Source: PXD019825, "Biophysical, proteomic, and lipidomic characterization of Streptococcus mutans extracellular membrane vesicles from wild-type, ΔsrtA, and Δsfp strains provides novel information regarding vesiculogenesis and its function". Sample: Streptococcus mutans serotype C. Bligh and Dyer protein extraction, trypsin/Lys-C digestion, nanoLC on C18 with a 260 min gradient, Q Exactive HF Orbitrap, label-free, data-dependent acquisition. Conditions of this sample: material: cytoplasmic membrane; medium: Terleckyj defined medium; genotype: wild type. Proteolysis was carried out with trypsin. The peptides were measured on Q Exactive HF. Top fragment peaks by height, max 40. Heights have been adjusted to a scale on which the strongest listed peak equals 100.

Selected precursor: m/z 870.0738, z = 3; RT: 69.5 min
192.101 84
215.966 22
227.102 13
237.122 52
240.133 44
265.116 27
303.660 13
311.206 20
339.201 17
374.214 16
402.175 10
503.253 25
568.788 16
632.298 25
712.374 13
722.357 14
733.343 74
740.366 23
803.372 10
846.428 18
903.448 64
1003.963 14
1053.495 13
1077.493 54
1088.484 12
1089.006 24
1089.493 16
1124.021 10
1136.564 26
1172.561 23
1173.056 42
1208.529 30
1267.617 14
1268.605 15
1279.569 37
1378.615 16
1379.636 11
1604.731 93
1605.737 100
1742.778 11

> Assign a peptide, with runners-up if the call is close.
1. YTPAAVYTHPEVAMC(pam)GITEEQAR [very likely]

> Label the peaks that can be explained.
227.102 is internal-PE; 237.122 is a2+; 240.133 is internal-PAA; 265.116 is b2+; 339.201 is internal-PAAV; 374.214 is y3+; 402.175 is internal-YTH; 503.253 is y4+; 632.298 is y5+; 733.343 is y6+; 846.428 is y7+; 903.448 is y8+; 1077.493 is y9+; 1124.021 is y20++; 1172.561 is y21++; 1173.056 is y21++ M+1; 1208.529 is y10+; 1279.569 is y11+; 1604.731 is y14+; 1605.737 is y14+ M+1